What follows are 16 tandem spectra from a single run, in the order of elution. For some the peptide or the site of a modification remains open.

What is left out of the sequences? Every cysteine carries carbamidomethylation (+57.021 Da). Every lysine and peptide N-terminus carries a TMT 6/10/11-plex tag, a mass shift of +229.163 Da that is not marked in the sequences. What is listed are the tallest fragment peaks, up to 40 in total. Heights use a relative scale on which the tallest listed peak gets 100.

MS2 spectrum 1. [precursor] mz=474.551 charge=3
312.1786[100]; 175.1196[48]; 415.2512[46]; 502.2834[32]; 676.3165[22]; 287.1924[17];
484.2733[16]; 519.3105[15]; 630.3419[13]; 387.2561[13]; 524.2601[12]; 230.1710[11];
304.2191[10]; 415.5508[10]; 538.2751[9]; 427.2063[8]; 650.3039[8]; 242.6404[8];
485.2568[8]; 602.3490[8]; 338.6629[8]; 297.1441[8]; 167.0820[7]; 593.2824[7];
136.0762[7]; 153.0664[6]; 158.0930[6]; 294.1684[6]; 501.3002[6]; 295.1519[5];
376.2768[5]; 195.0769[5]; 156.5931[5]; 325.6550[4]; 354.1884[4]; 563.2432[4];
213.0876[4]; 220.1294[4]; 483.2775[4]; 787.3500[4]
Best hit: GQSQTS(+79.97)PDHR (secure, 98%)
Theoretical neutral mass: 1420.6299 Da
Stretches of unproven order: T5-S6
Assignments: 156.5931 -> y2++ | 158.0930 -> y1-NH3+ | 175.1196 -> y1+ | 213.0876 -> int(PD) | 230.1710 -> intact tag | 287.1924 -> b1+ | 294.1684 -> y2-H2O+ | 295.1519 -> y2-NH3+ | 297.1441 -> y5-H3PO4++ | 312.1786 -> y2+ | 387.2561 -> a2+ | 415.2512 -> b2+ | 427.2063 -> y3+ | 484.2733 -> b3-H2O+ | 485.2568 -> b3-NH3+ | 502.2834 -> b3+ | 524.2601 -> y4+ | 593.2824 -> y5-H3PO4+ | 602.3490 -> a4+ | 630.3419 -> b4+

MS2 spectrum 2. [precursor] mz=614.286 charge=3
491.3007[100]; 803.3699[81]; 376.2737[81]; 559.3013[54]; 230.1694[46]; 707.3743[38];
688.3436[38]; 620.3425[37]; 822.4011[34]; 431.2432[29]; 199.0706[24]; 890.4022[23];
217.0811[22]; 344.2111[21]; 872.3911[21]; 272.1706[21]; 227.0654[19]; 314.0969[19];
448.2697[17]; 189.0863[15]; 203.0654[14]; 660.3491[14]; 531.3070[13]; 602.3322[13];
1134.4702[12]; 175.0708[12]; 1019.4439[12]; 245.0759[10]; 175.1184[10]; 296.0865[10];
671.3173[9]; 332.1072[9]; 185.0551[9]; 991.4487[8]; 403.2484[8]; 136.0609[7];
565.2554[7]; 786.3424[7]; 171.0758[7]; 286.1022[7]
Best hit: NSQEDSEDSEDK (secure, 99%)
Theoretical neutral mass: 1839.8376 Da
Stretches of unproven order: none
Assignments: 175.0708 -> int(DS-CO) | 185.0551 -> int(DS-H2O) | 189.0863 -> int(SE-CO) | 199.0706 -> int(SE-H2O) | 203.0654 -> int(DS) | 217.0811 -> int(SE) | 227.0654 -> int(ED-H2O) | 230.1694 -> intact tag | 245.0759 -> int(ED) | 314.0969 -> int(EDS-H2O) | 332.1072 -> int(EDS) | 344.2111 -> b1+ | 376.2737 -> y1+ | 403.2484 -> a2+ | 431.2432 -> b2+ | 491.3007 -> y2+ | 531.3070 -> a3+ | 559.3013 -> b3+ | 602.3322 -> y3-H2O+ | 620.3425 -> y3+ | 660.3491 -> a4+ | 671.3173 -> b4-NH3+ | 688.3436 -> b4+ | 707.3743 -> y4+ | 786.3424 -> b5-NH3+ | 803.3699 -> b5+ | 822.4011 -> y5+ | 872.3911 -> b6-H2O+ | 890.4022 -> b6+ | 991.4487 -> a7+ | 1019.4439 -> b7+ | 1134.4702 -> b8+

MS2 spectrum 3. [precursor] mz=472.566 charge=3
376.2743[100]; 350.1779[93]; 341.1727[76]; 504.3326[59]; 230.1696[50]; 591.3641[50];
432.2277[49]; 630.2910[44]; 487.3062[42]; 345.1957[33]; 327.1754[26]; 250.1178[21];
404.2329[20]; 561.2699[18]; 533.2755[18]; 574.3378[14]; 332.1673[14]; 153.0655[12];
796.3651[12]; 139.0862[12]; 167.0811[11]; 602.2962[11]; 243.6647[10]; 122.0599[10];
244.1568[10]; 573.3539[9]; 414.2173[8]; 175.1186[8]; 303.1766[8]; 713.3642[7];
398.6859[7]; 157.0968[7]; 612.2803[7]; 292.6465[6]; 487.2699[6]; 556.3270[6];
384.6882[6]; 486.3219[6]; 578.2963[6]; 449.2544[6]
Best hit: DSES(+79.97)PSQK (secure, 99%)
Theoretical neutral mass: 1414.6747 Da
Stretches of unproven order: S4-P5
Assignments: 230.1696 -> intact tag | 244.1568 -> y2-NH3++ | 345.1957 -> b1+ | 376.2743 -> y1+ | 404.2329 -> a2+ | 414.2173 -> b2-H2O+ | 432.2277 -> b2+ | 486.3219 -> y2-H2O+ | 487.3062 -> y2-NH3+ | 504.3326 -> y2+ | 533.2755 -> a3+ | 561.2699 -> b3+ | 573.3539 -> y3-H2O+ | 574.3378 -> y3-NH3+ | 591.3641 -> y3+ | 630.2910 -> b4-H3PO4+

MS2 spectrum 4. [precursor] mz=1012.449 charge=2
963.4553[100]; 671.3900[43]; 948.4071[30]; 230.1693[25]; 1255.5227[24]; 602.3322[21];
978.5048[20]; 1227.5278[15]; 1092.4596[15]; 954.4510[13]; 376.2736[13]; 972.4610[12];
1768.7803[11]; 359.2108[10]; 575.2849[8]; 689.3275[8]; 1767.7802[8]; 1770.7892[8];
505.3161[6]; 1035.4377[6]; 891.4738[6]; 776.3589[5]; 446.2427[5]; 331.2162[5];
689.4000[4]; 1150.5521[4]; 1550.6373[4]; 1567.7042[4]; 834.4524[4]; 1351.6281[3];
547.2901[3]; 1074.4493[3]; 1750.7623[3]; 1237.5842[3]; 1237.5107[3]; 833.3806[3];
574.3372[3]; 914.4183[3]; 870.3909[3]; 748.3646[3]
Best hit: ESENSGDSGYPS(+79.97)EK (secure, 99%)
Theoretical neutral mass: 2022.8825 Da
Stretches of unproven order: P11-S12
Assignments: 230.1693 -> intact tag | 331.2162 -> a1+ | 359.2108 -> b1+ | 376.2736 -> y1+ | 446.2427 -> b2+ | 505.3161 -> y2+ | 547.2901 -> a3+ | 574.3372 -> y3-H3PO4+ | 575.2849 -> b3+ | 671.3900 -> y4-H3PO4+ | 689.3275 -> b4+ | 748.3646 -> a5+ | 776.3589 -> b5+ | 833.3806 -> b6+ | 834.4524 -> y5-H3PO4+ | 891.4738 -> y6-H3PO4+ | 914.4183 -> y5-H2O+ | 948.4071 -> b7+ | 963.4553 -> parent-H3PO4++ | 978.5048 -> y7-H3PO4+ | 1035.4377 -> b8+ | 1074.4493 -> b9-H2O+ | 1092.4596 -> b9+ | 1150.5521 -> y9-H3PO4+ | 1227.5278 -> a10+ | 1237.5107 -> b10-H2O+ | 1237.5842 -> y10-H3PO4+ | 1255.5227 -> b10+ | 1351.6281 -> y11-H3PO4+ | 1550.6373 -> b13-H3PO4+ | 1567.7042 -> y13-H3PO4+

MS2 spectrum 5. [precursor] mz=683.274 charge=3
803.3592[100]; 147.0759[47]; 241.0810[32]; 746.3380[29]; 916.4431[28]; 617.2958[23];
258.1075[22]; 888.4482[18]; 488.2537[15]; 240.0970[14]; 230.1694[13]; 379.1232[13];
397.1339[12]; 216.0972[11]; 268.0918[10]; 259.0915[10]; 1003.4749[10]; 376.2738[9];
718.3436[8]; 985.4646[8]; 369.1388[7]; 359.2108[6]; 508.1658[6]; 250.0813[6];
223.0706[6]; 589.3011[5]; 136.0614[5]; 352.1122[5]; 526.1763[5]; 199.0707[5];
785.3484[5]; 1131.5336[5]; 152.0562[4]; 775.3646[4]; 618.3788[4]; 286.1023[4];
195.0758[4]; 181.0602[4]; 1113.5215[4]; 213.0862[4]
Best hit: EEEEGISQES(+79.97)SEEEQ (uncertain, 55%) or EEEEGISQESS(+79.97)EEEQ (uncertain, 45%)
Assignments, assuming the first: 147.0759 -> y1+ | 216.0972 -> int(SQ) | 230.1694 -> intact tag | 258.1075 -> y2-H2O+ | 259.0915 -> y2-NH3+ | 359.2108 -> b1+ | 488.2537 -> b2+ | 589.3011 -> a3+ | 617.2958 -> b3+ | 718.3436 -> a4+ | 746.3380 -> b4+ | 775.3646 -> a5+ | 785.3484 -> b5-H2O+ | 803.3592 -> b5+ | 888.4482 -> a6+ | 916.4431 -> b6+ | 985.4646 -> b7-H2O+ | 1003.4749 -> b7+ | 1113.5215 -> b8-H2O+ | 1131.5336 -> b8+

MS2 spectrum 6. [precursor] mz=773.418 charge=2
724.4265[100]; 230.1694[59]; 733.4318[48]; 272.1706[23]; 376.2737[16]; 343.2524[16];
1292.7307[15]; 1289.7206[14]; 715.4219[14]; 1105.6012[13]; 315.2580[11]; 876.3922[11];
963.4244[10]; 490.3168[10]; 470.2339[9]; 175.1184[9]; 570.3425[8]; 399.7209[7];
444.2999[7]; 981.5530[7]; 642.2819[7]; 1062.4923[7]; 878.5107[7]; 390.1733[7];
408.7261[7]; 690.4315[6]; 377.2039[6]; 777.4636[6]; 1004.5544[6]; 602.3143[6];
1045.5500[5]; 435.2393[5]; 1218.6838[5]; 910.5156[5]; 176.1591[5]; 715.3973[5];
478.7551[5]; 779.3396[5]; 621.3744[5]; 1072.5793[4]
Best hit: LTGS(+79.97)TSSLNK (secure, 98%)
Theoretical neutral mass: 1544.8217 Da
Stretches of unproven order: G3-S4, S7-L8
Assignments: 230.1694 -> intact tag | 315.2580 -> a1+ | 343.2524 -> b1+ | 376.2737 -> y1+ | 444.2999 -> b2+ | 490.3168 -> y2+ | 570.3425 -> b4-H3PO4+ | 690.4315 -> y4+ | 724.4265 -> parent-H3PO4++ | 777.4636 -> y5+ | 878.5107 -> y6+ | 1004.5544 -> y8-H3PO4+ | 1072.5793 -> b9-H3PO4+ | 1105.6012 -> y9-H3PO4+

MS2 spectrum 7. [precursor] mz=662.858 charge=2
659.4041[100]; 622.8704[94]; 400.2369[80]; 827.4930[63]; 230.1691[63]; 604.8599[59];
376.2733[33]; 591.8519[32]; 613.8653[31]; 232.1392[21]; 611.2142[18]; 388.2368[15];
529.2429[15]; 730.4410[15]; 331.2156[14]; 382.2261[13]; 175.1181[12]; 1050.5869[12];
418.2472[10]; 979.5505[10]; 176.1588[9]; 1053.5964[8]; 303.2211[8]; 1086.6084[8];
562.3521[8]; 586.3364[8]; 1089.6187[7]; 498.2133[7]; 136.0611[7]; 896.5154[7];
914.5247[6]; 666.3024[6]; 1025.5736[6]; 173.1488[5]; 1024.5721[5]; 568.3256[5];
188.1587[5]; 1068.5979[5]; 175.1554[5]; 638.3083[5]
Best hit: TS(+79.97)PAPWK (secure, 98%)
Theoretical neutral mass: 1323.6994 Da
Stretches of unproven order: none
Assignments: 230.1691 -> intact tag | 303.2211 -> a1+ | 331.2156 -> b1+ | 376.2733 -> y1+ | 400.2369 -> b2-H3PO4+ | 498.2133 -> b2+ | 562.3521 -> y2+ | 568.3256 -> b4-H3PO4+ | 613.8653 -> parent-H3PO4++ | 638.3083 -> a4+ | 659.4041 -> y3+ | 666.3024 -> b4+ | 730.4410 -> y4+ | 827.4930 -> y5+ | 896.5154 -> y6-H3PO4+

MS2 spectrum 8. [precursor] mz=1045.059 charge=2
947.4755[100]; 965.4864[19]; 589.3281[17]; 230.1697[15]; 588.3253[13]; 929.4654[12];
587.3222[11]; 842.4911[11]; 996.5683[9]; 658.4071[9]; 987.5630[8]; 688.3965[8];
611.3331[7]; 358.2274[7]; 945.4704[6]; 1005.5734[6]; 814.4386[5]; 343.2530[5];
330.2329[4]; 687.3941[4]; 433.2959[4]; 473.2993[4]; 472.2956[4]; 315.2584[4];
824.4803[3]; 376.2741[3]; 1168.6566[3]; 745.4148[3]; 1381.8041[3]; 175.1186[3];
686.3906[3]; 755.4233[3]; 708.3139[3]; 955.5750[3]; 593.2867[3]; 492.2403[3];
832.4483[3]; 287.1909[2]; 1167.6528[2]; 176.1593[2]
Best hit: GAPSS(+79.97)PATGVLPSPQGK (favoured, 70%) or GAPS(+79.97)SPATGVLPSPQGK (outside chance, 15%) or GAPSSPAT(+79.97)GVLPSPQGK (outside chance, 10%)
Assignments, assuming the first: 230.1697 -> intact tag | 287.1909 -> b1+ | 330.2329 -> a2+ | 358.2274 -> b2+ | 376.2741 -> y1+ | 433.2959 -> y2+ | 611.3331 -> b5-H3PO4+ | 658.4071 -> y4+ | 824.4803 -> y6-H2O+ | 842.4911 -> y6+ | 955.5750 -> y7+

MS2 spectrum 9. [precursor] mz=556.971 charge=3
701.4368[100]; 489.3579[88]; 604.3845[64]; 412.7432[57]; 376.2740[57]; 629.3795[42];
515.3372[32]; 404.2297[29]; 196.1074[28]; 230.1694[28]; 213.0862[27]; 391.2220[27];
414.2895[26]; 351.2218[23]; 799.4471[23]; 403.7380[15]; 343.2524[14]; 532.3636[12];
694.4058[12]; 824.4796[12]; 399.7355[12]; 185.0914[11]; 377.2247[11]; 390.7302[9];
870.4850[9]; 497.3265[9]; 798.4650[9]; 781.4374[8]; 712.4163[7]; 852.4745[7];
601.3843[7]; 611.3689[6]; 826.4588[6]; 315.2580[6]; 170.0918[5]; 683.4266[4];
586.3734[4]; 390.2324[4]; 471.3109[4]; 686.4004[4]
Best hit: LATNTS(+79.97)APDLK (favoured, 70%) or LATNT(+79.97)SAPDLK (outside chance, 25%)
Assignments, assuming the first: 185.0914 -> int(PD-CO) | 213.0862 -> int(PD) | 230.1694 -> intact tag | 315.2580 -> a1+ | 343.2524 -> b1+ | 351.2218 -> y4++ | 376.2740 -> y1+ | 414.2895 -> b2+ | 489.3579 -> y2+ | 497.3265 -> b3-H2O+ | 515.3372 -> b3+ | 586.3734 -> y3-H2O+ | 601.3843 -> a4+ | 604.3845 -> y3+ | 611.3689 -> b4-H2O+ | 629.3795 -> b4+ | 683.4266 -> y4-H2O+ | 701.4368 -> y4+ | 712.4163 -> b5-H2O+ | 799.4471 -> b6-H3PO4+ | 870.4850 -> b7-H3PO4+

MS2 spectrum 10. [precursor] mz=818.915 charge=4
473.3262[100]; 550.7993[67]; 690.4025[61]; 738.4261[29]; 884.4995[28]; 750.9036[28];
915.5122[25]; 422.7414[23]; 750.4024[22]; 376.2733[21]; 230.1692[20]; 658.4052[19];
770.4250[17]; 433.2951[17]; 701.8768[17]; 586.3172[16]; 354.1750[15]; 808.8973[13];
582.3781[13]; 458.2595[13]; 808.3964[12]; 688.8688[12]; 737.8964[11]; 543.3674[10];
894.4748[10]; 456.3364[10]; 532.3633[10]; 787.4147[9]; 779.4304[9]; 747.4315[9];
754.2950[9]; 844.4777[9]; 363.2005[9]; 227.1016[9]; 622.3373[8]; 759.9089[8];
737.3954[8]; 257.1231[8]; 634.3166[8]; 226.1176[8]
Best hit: LLSM(+15.99)PGAQGAAAAGSEPPPATTS(+79.97)PEGQPK (favoured, 70%) or LLSM(+15.99)PGAQGAAAAGSEPPPAT(+79.97)TSPEGQPK (outside chance, 10%) or LLSM(+15.99)PGAQGAAAAGSEPPPATT(+79.97)SPEGQPK (outside chance, 10%)
Assignments, assuming the first: 226.1176 -> int(QP) | 227.1016 -> int(EP) | 230.1692 -> intact tag | 257.1231 -> int(GAQ) | 354.1750 -> int(PGAQ) | 363.2005 -> int(PPPA) | 376.2733 -> y1+ | 456.3364 -> b2+ | 473.3262 -> y2+ | 543.3674 -> b3+ | 658.4052 -> y4+ | 690.4025 -> b4+ | 770.4250 -> y5-NH3+ | 808.3964 -> y13++ | 808.8973 -> y13++ 13C | 844.4777 -> b6+ | 884.4995 -> y6+ | 915.5122 -> b7+

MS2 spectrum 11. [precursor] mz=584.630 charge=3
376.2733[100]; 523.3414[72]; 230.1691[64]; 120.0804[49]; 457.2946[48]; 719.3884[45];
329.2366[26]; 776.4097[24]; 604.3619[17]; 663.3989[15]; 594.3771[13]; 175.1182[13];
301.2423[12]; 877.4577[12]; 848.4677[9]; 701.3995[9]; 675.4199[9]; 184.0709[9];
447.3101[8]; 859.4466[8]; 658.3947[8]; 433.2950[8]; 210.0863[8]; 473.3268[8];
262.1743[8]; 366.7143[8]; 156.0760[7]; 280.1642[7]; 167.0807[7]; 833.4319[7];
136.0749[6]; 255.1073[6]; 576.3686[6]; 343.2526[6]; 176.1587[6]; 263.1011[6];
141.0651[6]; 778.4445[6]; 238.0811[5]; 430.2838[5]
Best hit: VQFDGTNS(+79.97)AFK (secure, 98%)
Theoretical neutral mass: 1750.8697 Da
Stretches of unproven order: N7-S8
Assignments: 120.0804 -> immonium F | 230.1691 -> intact tag | 262.1743 -> y2++ | 263.1011 -> int(FD) | 301.2423 -> a1+ | 329.2366 -> b1+ | 376.2733 -> y1+ | 457.2946 -> b2+ | 523.3414 -> y2+ | 576.3686 -> a3+ | 594.3771 -> y3+ | 604.3619 -> b3+ | 663.3989 -> y4-H3PO4+ | 719.3884 -> b4+ | 776.4097 -> b5+ | 859.4466 -> b6-H2O+ | 877.4577 -> b6+

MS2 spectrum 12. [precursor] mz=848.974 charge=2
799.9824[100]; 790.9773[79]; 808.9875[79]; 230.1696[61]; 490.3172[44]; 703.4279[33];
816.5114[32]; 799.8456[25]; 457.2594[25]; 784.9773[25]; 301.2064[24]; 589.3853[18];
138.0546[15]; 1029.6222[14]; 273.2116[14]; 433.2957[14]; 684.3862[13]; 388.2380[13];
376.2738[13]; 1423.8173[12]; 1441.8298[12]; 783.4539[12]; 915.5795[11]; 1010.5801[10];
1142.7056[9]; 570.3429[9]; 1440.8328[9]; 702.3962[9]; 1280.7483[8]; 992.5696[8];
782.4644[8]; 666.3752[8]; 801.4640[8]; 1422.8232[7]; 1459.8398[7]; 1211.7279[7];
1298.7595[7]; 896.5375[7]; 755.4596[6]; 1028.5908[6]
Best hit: ASS(+79.97)LNVLNVGGK (secure, 99%)
Theoretical neutral mass: 1695.9326 Da
Stretches of unproven order: none
Assignments: 230.1696 -> intact tag | 273.2116 -> a1+ | 301.2064 -> b1+ | 376.2738 -> y1+ | 388.2380 -> b2+ | 433.2957 -> y2+ | 457.2594 -> b3-H3PO4+ | 490.3172 -> y3+ | 570.3429 -> b4-H3PO4+ | 589.3853 -> y4+ | 684.3862 -> b5-H3PO4+ | 703.4279 -> y5+ | 783.4539 -> b6-H3PO4+ | 799.9824 -> parent-H3PO4++ | 816.5114 -> y6+ | 896.5375 -> b7-H3PO4+ | 915.5795 -> y7+ | 1010.5801 -> b8-H3PO4+ | 1029.6222 -> y8+ | 1142.7056 -> y9+ | 1211.7279 -> y10-H3PO4+ | 1298.7595 -> y11-H3PO4+

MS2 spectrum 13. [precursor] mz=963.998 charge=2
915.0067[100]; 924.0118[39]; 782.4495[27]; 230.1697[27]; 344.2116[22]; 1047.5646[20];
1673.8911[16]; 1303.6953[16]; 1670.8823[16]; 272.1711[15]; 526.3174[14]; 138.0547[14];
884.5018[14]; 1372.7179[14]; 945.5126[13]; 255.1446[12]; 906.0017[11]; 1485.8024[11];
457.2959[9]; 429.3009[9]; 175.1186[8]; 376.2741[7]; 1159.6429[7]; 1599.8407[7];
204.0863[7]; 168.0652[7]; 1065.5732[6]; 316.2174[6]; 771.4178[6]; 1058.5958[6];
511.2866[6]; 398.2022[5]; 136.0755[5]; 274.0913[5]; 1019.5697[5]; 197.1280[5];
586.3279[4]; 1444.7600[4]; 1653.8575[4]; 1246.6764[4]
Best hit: NLS(+79.97)GSTLYPVSNIPR (secure, 99%)
Theoretical neutral mass: 1925.9815 Da
Stretches of unproven order: P9-V10, S11-I13
Assignments: 136.0755 -> immonium Y | 175.1186 -> y1+ | 197.1280 -> int(PV) | 230.1697 -> intact tag | 255.1446 -> y2-NH3+ | 272.1711 -> y2+ | 316.2174 -> a1+ | 344.2116 -> b1+ | 398.2022 -> int(PVSN) | 429.3009 -> a2+ | 457.2959 -> b2+ | 511.2866 -> int(PVSNI) | 526.3174 -> b3-H3PO4+ | 586.3279 -> y5+ | 771.4178 -> b6-H3PO4+ | 782.4495 -> y7+ | 884.5018 -> b7-H3PO4+ | 915.0067 -> parent-H3PO4++ | 945.5126 -> y8+ | 1047.5646 -> b8-H3PO4+ | 1058.5958 -> y9+ | 1159.6429 -> y10+ | 1246.6764 -> y11+ | 1303.6953 -> y12+ | 1372.7179 -> y13-H3PO4+ | 1444.7600 -> b12-H3PO4+ | 1485.8024 -> y14-H3PO4+

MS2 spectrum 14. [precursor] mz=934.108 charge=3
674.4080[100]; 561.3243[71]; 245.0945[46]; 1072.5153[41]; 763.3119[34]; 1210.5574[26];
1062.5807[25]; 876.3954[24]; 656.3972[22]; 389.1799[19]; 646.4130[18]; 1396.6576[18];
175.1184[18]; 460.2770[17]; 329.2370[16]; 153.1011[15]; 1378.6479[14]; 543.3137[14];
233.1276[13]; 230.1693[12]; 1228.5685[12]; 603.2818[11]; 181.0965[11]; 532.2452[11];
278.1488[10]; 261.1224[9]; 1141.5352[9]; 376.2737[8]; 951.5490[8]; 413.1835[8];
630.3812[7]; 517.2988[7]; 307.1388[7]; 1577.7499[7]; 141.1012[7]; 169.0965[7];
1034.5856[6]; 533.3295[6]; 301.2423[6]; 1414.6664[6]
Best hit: VMTIPYQPM(+15.99)PASS(+79.97)PVICAGGQDR (probable, 95%)
Theoretical neutral mass: 2799.2998 Da
Stretches of unproven order: P5-Q7, P8-S13, P14-V15, G19-D22
Assignments: 141.1012 -> int(PA-CO) | 169.0965 -> int(PA) | 175.1184 -> y1+ | 230.1693 -> intact tag | 233.1276 -> int(PY-CO) | 245.0945 -> int(PM(+15.99)) | 261.1224 -> int(PY) | 301.2423 -> a1+ | 329.2370 -> b1+ | 389.1799 -> int(PYQ) | 413.1835 -> int(PM(+15.99)PA) | 460.2770 -> b2+ | 532.2452 -> y5+ | 533.3295 -> a3+ | 543.3137 -> b3-H2O+ | 561.3243 -> b3+ | 603.2818 -> y6+ | 646.4130 -> a4+ | 656.3972 -> b4-H2O+ | 674.4080 -> b4+ | 763.3119 -> y7+ | 876.3954 -> y8+ | 1034.5856 -> a7+ | 1062.5807 -> b7+ | 1072.5153 -> y10+ | 1141.5352 -> y11-H3PO4+ | 1228.5685 -> y12-H3PO4+ | 1396.6576 -> y14-H3PO4+

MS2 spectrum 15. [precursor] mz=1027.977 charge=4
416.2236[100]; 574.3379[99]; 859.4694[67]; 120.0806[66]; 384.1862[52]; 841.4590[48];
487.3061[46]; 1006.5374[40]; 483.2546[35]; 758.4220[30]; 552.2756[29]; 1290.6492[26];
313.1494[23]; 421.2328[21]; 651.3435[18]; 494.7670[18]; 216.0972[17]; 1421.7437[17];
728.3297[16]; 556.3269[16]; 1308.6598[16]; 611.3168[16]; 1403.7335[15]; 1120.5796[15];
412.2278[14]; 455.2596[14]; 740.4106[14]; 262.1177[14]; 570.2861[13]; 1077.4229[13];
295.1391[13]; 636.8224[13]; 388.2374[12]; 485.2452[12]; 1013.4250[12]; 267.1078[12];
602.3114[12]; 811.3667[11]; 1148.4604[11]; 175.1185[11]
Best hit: SAVSPSTFNTSIPTNAVSVVSSVDSAQASDM(+15.99)GGES(+79.97)PGSR (probable, 90%)
Theoretical neutral mass: 4107.8783 Da
Stretches of unproven order: S1-A2, P5-S6, T10-S11, P13-S35, P36-S38
Assignments: 120.0806 -> immonium F | 175.1185 -> y1+ | 216.0972 -> int(NT) | 262.1177 -> int(FN) | 295.1391 -> int(PTN-H2O) | 313.1494 -> int(PTN) | 384.1862 -> int(PTNA) | 388.2374 -> b2+ | 416.2236 -> y4+ | 483.2546 -> int(PTNAV) | 485.2452 -> y5-H3PO4+ | 487.3061 -> b3+ | 556.3269 -> b4-H2O+ | 570.2861 -> int(PTNAVS) | 574.3379 -> b4+ | 728.3297 -> y8-H3PO4+ | 740.4106 -> b6-H2O+ | 758.4220 -> b6+ | 841.4590 -> b7-H2O+ | 859.4694 -> b7+ | 1006.5374 -> b8+ | 1077.4229 -> y11-H3PO4+ | 1120.5796 -> b9+ | 1148.4604 -> y12-H3PO4+ | 1290.6492 -> b11-H2O+ | 1308.6598 -> b11+ | 1403.7335 -> b12-H2O+ | 1421.7437 -> b12+

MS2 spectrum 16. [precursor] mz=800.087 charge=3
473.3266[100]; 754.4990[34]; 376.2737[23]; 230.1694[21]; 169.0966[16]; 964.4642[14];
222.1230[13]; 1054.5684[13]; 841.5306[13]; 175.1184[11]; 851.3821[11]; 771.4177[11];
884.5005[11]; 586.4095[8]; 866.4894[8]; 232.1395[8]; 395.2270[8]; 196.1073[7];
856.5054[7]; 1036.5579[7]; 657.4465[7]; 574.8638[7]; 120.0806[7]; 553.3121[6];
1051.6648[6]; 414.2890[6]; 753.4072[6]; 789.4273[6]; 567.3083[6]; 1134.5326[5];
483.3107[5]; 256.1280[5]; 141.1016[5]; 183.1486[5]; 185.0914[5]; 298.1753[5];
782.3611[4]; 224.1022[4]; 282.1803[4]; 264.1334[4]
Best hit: ALS(+79.97)SGGSITS(+79.97)PPLSPALPK (favoured, 70%) or ALSS(+79.97)GGSITS(+79.97)PPLSPALPK (outside chance, 20%) or ALS(+79.97)SGGSIT(+79.97)SPPLSPALPK (outside chance, 5%)
Assignments, assuming the first: 141.1016 -> int(PA-CO) | 169.0966 -> int(PA) | 185.0914 -> int(SP) | 230.1694 -> intact tag | 256.1280 -> int(SPA) | 282.1803 -> int(PAL) | 298.1753 -> int(PLS) | 376.2737 -> y1+ | 395.2270 -> int(PPLS) | 414.2890 -> b2+ | 473.3266 -> y2+ | 483.3107 -> b3-H3PO4+ | 574.8638 -> y9++ | 586.4095 -> y3+ | 657.4465 -> y4+ | 754.4990 -> y5+ | 771.4177 -> b7-H3PO4+ | 782.3611 -> b6+ | 841.5306 -> y6+ | 851.3821 -> b7-H2O+ | 884.5005 -> b8-H3PO4+ | 964.4642 -> b8-H2O+ | 1051.6648 -> y8+

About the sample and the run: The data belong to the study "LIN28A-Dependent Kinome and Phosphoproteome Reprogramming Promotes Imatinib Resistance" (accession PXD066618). Taxonomy: Homo sapiens. SP3 cleanup, LysC/trypsin digestion, TMT-11plex labelling with pervanadate-treated pTyr booster channel; SH2-superbinder pTyr enrichment then Ti4+-IMAC pSer/pThr enrichment; high-pH reversed-phase fractionation; nanoLC C18 on a Q Exactive Plus in DDA mode. Sample conditions: material: cells; medium: IMDM with GlutaMAX and 10% fetal bovine serum; extract: pSer/pThr phosphopeptides (Ti4+-IMAC). Enzyme used for proteolysis: trypsin. Mass spectrometer: Q Exactive Plus. Fragmentation method: HCD.